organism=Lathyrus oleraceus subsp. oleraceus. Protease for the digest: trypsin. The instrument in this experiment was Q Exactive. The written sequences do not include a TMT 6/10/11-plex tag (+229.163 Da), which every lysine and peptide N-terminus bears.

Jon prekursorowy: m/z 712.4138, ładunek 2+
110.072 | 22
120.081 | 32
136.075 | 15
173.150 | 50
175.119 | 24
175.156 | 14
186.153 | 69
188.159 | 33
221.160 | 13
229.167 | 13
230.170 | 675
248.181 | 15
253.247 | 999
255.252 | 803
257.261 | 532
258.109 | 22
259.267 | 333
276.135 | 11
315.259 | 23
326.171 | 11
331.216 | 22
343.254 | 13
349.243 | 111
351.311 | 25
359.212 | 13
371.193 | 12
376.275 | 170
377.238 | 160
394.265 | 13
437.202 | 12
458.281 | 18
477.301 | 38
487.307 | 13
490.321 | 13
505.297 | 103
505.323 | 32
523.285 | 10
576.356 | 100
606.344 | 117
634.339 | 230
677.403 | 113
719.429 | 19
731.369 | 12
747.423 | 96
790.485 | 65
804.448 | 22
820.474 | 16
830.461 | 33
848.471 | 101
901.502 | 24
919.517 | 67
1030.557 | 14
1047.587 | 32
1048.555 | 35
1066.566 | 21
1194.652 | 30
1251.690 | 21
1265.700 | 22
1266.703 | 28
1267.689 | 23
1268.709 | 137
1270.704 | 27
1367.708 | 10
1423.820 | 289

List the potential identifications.
FQELTAEK
Probability correct: 99%
Close rivals: none found

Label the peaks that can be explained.
120.081 imm(F) | 230.170 cleaved tag | 349.243 a1+ | 371.193 internal-QEL | 376.275 y1+ | 377.238 b1+ | 477.301 a2+ | 487.307 y2-H2O+ | 505.297 b2+ | 505.323 y2+ | 576.356 y3+ | 606.344 a3+ | 634.339 b3+ | 677.403 y4+ | 719.429 a4+ | 747.423 b4+ | 790.485 y5+ | 820.474 a5+ | 830.461 b5-H2O+ | 848.471 b5+ | 901.502 b6-H2O+ | 1047.587 y7+ | 1048.555 b7+ | 1423.820 precursor+

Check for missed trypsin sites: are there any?
The peptide contains none.

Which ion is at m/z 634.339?
m/z 634.339, ion b3+, the first 3 residues (FQE), charge 1+.